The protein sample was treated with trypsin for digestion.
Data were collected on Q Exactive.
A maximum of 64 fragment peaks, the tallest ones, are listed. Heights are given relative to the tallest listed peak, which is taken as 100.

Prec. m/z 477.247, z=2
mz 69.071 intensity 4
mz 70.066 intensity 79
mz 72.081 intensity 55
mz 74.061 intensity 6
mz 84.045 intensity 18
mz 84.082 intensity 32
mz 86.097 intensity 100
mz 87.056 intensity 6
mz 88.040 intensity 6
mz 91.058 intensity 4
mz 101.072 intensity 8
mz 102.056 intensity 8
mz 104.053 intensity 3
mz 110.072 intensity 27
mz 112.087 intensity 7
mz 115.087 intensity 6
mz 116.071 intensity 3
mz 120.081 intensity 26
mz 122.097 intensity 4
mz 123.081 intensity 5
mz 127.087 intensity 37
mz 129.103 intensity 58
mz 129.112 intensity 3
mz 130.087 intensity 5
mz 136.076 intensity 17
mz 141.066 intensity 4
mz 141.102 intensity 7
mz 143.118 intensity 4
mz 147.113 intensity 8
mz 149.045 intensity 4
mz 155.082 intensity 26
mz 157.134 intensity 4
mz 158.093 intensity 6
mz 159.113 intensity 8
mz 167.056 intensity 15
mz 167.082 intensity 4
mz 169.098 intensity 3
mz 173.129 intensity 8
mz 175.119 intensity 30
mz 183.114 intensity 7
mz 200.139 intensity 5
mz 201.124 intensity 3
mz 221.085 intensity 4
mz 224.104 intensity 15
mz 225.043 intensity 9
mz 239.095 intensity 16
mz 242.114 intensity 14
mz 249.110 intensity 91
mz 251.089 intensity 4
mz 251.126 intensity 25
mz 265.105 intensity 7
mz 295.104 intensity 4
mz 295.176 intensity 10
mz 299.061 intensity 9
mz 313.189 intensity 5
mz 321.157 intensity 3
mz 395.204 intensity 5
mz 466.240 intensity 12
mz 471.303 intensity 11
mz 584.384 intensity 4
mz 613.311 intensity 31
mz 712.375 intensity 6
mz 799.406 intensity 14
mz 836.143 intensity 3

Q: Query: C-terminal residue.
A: Arginine, R.

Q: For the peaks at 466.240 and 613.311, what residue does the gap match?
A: Here the gap is 147.071, a match for phenylalanine (F) with its residue mass of 147.068.

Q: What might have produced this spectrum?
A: GPSVFAGYR, probability 0.99

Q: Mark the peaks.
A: 70.066 [imm(P)] | 72.081 [imm(V)] | 112.087 [imm(R-NH3)] | 120.081 [imm(F)] | 127.087 [a2] | 129.112 [imm(R)] | 136.076 [imm(Y)] | 155.082 [b2] | 158.093 [y1-NH3] | 175.119 [y1] | 224.104 [b3-H2O] | 242.114 [b3] | 321.157 [y2-NH3] | 395.204 [y3] | 466.240 [y4] | 613.311 [y5] | 712.375 [y6] | 799.406 [y7]